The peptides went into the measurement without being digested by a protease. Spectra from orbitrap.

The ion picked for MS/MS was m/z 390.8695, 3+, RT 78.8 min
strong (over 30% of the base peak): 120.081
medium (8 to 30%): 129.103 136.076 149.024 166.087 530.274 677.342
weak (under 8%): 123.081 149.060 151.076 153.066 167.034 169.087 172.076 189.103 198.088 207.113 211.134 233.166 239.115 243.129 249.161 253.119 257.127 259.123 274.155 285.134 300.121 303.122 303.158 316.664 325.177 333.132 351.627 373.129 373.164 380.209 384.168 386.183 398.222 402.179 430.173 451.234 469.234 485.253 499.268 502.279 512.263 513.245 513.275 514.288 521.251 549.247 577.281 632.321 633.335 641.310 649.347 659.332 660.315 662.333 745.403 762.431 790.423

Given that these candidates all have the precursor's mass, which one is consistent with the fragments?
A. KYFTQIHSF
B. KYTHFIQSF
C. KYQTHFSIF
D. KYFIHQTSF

Option B.

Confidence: 0.99
Explained peaks: imm(F) (120.08) | b4 (530.27) | y1 (166.09) | b5 (677.34) | imm(Y) (136.08) | a6 (762.43) | b5-NH3 (660.32) | internal THF (386.18) | b6 (790.42) | a4 (502.28) | internal TH (239.12) | b4-NH3 (513.25) | internal YTHF (549.25) | internal YTH (402.18) | y2 (253.12) | a5 (649.35) | internal HF (285.13) | internal THFI (499.27) | b4-NH3++ (257.13) | b5-H2O (659.33) | internal HFI (398.22) | b4-H2O (512.26) | b7-NH3++ (451.23) | b2-H2O (274.16) | internal YTH-H2O (384.17)